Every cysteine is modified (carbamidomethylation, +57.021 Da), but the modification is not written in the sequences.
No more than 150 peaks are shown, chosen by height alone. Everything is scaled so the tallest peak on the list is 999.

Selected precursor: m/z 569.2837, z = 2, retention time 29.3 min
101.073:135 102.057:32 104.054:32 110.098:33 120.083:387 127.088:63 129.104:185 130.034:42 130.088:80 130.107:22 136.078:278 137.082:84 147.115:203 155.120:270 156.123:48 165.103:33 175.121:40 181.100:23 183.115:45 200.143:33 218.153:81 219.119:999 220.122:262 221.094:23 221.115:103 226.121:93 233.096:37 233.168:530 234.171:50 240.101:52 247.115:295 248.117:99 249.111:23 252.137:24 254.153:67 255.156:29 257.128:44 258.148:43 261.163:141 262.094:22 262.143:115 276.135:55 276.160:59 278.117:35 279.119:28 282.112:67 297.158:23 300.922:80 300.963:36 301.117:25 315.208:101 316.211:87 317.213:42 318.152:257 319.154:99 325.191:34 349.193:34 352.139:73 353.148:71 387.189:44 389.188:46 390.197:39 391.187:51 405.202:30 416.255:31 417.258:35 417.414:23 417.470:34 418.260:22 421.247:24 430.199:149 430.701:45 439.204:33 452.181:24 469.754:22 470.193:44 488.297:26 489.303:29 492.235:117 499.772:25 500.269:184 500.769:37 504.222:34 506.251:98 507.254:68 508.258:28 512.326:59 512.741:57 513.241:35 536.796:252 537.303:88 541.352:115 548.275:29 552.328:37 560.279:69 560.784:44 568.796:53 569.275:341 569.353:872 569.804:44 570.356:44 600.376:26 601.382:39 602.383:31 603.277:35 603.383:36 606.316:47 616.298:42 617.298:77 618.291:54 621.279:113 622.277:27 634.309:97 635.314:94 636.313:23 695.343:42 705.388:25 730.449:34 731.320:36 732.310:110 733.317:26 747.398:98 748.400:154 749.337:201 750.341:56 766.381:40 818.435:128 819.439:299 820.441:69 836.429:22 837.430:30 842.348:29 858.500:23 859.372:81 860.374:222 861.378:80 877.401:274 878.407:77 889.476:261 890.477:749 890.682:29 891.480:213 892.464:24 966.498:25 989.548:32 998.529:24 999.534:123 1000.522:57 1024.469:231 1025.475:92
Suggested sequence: IFQQETEDK 99%
Elemental formula: C49H76N12O19 | Calculated mass: 1136.5350 Da | Share of listed intensity explained: 27% | Residues the ladder does not order: none
Assigned peaks:
* 101.073 = imm(Q)
* 102.057 = imm(E)
* 120.083 = imm(F)
* 129.104 = y1-H2O
* 130.088 = y1-NH3
* 130.107 = y1-H2O 13C
* 147.115 = y1
* 233.168 = a2
* 234.171 = a2 13C
* 261.163 = b2
* 262.143 = y2
* 391.187 = y3
* 430.199 = y7-H2O^2
* 430.701 = y7-H2O^2 13C
* 439.204 = y7^2
* 492.235 = y4
* 504.222 = y8-NH3^2
* 512.741 = y8^2
* 513.241 = y8^2 13C
* 560.279 = precursor-H2O^2
* 560.784 = precursor-H2O^2 13C
* 621.279 = y5
* 732.310 = y6-NH3
* 733.317 = y6-NH3 13C
* 749.337 = y6
* 750.341 = y6 13C
* 860.374 = y7-NH3
* 861.378 = y7-NH3 13C
* 877.401 = y7
* 878.407 = y7 13C
* 1024.469 = y8
* 1025.475 = y8 13C
Probable second peptide in the scan: M[Oxidation]VAAIQTEEK (2+, m/z 568.29): b2 247.115, y2 276.160, b3 318.152, b4 389.188, y3 405.202, y4 506.251, y5 634.309, y6 747.398, y7 818.435, y8 889.476

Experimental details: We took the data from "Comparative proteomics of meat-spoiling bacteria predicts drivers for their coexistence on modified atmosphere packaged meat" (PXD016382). Experimental condition: material: bacterial cells; medium: meat simulation medium; time: exponential growth phase. enzyme=trypsin. Which instrument and fragmentation? Q Exactive HF-X and HCD.